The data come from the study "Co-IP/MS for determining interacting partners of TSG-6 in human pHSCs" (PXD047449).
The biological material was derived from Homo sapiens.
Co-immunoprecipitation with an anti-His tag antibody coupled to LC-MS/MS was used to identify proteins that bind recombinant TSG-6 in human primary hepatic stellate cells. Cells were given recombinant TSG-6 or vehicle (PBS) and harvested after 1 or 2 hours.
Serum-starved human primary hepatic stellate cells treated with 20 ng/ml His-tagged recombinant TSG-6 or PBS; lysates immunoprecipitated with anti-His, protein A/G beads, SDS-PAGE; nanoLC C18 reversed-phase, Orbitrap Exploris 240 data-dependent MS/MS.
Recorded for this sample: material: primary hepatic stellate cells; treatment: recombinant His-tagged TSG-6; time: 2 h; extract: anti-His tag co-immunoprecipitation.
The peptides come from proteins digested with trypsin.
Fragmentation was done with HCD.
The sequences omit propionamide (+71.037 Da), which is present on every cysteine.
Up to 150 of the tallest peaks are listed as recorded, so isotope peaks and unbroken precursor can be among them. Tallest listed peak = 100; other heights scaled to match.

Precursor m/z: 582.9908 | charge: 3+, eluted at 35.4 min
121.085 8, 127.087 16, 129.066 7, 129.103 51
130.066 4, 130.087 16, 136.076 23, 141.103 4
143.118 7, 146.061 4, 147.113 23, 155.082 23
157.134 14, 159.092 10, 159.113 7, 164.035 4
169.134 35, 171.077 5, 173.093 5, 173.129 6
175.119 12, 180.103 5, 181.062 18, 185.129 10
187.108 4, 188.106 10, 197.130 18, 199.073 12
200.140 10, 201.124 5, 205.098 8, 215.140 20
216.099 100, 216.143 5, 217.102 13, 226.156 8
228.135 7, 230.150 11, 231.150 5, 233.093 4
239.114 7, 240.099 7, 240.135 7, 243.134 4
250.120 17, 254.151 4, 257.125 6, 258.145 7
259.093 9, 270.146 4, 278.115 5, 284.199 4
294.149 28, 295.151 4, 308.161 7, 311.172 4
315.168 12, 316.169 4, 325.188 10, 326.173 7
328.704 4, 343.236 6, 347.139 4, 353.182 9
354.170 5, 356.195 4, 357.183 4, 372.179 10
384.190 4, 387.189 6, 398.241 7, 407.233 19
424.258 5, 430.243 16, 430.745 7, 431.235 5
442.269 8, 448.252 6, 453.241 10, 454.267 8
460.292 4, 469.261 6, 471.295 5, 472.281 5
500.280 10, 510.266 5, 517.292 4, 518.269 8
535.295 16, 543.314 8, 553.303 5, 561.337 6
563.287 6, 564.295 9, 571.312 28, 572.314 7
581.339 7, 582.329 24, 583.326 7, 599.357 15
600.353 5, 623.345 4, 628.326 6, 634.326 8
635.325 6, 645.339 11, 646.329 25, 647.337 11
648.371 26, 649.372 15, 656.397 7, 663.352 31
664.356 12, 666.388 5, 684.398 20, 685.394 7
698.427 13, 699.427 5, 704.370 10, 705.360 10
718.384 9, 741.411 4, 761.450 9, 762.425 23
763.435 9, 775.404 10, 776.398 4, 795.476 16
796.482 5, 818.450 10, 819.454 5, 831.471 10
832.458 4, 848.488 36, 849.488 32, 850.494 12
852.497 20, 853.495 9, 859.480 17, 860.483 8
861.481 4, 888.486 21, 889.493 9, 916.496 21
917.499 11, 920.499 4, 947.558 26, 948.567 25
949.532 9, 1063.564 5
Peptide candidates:
- IAKEEIFGPVQQIM[+15.9949]K - secure, 99%
Modifications: oxidation on M14
Elemental formula: C79H131N19O23S
Share of listed intensity explained: 40%
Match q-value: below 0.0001
Species: Homo sapiens
Precursor neutral mass: 1745.951 Da
Order taken from the database: I1-A2, K3-E4
Fragment ions: 129.10 -> y(1)-H2O; 663.35 -> y(5); 571.31 -> b(5); 294.15 -> y(2); 646.33 -> y(5)-NH3; 762.43 -> y(6); 147.11 -> y(1); 888.49 -> b(8); 916.50 -> y(8); 684.40 -> b(6); 852.50 -> y(8)-CH4SO; 407.23 -> y(3); 859.48 -> y(7); 535.30 -> y(4); 130.09 -> y(1)-NH3; 795.48 -> y(7)-CH4SO; 430.24 -> y(7)^2; 599.36 -> y(5)-CH4SO; 157.13 -> a(2); 698.43 -> y(6)-CH4SO; 664.36 -> y(5) M+1; 917.50 -> y(8) M+1; 647.34 -> y(5)-NH3 M+1; 230.15 -> y(2)-CH4SO; 831.47 -> b(7); 185.13 -> b(2); 325.19 -> int(PVQ); 372.18 -> int(EEI); 889.49 -> b(8) M+1; 763.44 -> y(6) M+1; 853.50 -> y(8)-CH4SO M+1; 518.27 -> y(4)-NH3; 543.31 -> a(5); 860.48 -> y(7) M+1; 442.27 -> b(4); 572.31 -> b(5) M+1; 656.40 -> a(6); 430.75 -> y(7)^2 M+1; 398.24 -> y(7)-CH4SO^2; 343.24 -> y(3)-CH4SO; 387.19 -> int(KEE); 796.48 -> y(7)-CH4SO M+1; 553.30 -> b(5)-H2O; 471.30 -> y(4)-CH4SO; 424.26 -> b(4)-H2O; 666.39 -> b(6)-H2O; 354.17 -> int(EEI-H2O); 699.43 -> y(6)-CH4SO M+1; 1063.56 -> y(9); 356.20 -> int(VQQ); 295.15 -> y(2) M+1; 861.48 -> y(7) M+2; 254.15 -> int(GPV)